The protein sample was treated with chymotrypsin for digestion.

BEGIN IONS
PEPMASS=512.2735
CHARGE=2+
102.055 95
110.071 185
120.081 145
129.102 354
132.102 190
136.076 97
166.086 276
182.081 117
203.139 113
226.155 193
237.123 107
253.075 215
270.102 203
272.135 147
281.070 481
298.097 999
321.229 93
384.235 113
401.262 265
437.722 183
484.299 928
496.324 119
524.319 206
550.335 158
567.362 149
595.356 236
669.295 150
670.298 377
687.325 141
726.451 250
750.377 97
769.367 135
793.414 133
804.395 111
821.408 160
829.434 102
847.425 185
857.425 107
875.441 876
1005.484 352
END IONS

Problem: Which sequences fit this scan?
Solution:
  C(+57.02)HPKINAAL 99%

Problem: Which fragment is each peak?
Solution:
ion	m/z
immonium H	110.071
y1	132.102
y2	203.139
a2	270.102
b2	298.097
b8-H2O^2	437.722
int(PKINA)	524.319
int(PKINAA)	595.356
y7	726.451
b6	750.377
a7	793.414
b7	821.408

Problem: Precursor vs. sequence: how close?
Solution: The calculated value is m/z 512.2738, and the resulting error is -0.7 ppm.

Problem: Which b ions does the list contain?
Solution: b2, b6 and b7.

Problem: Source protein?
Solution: Alanine--glyoxylate aminotransferase 2, mitochondrial (CELE_T09B4.8, O02158), residues 56 to 64.

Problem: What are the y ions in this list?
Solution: y1, y2 and y7.